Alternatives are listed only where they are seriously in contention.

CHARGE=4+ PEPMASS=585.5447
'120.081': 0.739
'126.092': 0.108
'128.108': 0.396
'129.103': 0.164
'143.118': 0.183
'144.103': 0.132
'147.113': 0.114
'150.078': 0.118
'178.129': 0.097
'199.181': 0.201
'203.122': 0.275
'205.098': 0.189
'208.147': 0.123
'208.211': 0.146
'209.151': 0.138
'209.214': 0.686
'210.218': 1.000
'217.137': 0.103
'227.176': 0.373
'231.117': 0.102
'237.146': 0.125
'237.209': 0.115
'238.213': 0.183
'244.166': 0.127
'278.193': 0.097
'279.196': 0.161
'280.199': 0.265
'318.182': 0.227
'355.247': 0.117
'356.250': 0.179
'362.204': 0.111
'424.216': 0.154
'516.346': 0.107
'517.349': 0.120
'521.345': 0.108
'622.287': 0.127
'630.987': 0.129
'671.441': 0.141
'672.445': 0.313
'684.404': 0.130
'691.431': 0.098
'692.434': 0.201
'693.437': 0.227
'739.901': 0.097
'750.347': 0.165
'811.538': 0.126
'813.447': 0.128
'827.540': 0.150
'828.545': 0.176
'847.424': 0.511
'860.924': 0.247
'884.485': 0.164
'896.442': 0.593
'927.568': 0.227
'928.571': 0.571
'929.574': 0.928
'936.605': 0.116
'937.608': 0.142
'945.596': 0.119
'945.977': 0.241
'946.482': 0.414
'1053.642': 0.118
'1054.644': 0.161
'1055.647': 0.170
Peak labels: 147.113 y1, 244.166 y2, 860.924 y14^2, 896.442 y15^2, 945.977 y16^2, 630.987 y16^3, 205.098 b2, 318.182 b3, 129.103 y1-H2O, 120.081 F immonium, 946.482 y16^2 M+1
Best match: FGLMVADENDKITEFQEKPK (confidence 0.90)
PTMs: none | Elemental formula: C104H163N25O34S | Backbone bonds with an ion: 7 of 19 | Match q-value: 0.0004 | Order not shown by the fragments: F1-G2, D7-K18

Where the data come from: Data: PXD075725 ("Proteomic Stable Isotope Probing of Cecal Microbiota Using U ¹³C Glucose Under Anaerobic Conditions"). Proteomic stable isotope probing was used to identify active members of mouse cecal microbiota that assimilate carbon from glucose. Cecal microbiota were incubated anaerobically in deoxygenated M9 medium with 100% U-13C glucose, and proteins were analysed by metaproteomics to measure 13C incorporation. Sample conditions: organism: mouse cecal microbiota; treatment: 100% U-13C glucose labelling; medium: deoxygenated M9 medium with 0.3 g/L sodium thioglycolate; setting: anaerobic incubation. The protease used was trypsin. Fragment spectra were generated by HCD and measured on Orbitrap Fusion Lumos.